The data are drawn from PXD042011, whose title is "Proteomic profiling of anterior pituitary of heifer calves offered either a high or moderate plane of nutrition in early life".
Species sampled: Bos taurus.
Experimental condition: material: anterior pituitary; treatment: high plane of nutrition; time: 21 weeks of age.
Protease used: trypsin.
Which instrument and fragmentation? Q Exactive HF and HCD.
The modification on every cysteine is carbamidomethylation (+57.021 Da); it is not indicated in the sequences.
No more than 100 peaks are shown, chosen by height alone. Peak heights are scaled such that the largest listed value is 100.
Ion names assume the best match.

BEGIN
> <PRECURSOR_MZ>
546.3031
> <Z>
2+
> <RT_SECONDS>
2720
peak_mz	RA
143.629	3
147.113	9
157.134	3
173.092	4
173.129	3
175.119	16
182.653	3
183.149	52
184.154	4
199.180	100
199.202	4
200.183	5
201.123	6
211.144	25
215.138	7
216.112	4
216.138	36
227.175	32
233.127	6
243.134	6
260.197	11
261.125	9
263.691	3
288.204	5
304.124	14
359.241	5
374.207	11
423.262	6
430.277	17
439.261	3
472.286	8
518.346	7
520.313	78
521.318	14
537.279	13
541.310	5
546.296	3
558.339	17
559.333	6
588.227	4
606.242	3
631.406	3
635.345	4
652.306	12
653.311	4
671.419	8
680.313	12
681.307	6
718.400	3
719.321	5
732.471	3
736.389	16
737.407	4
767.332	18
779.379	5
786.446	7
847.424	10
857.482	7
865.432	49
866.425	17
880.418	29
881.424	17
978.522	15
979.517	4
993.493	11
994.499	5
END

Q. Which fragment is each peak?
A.
a_2	199.180
y_4	520.313
y_7	865.432
b_2	227.175
y_6	736.389
y_8	978.522
y_4 M+1	521.318
int PYL	374.207
y_2	260.197
y_7-H2O	847.424
y_1	147.113
int PY	261.125
int LE-CO	215.138
int LE	243.134
y_3	423.262
int PY-CO	233.127
a_2 M+1	200.183
y_8 M+1	979.517
y_5	635.345
b_4-H2O	439.261

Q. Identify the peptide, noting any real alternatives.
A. LLETDPYLK
Assignment confidence: 0.99

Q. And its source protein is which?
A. 1,4-alpha-glucan-branching enzyme (GBE1, A0A3Q1MPG8), residues 34 to 42 (shared; other genes: 1).

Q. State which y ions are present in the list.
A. y1, y2, y3, y4, y5, y6, y7 and y8.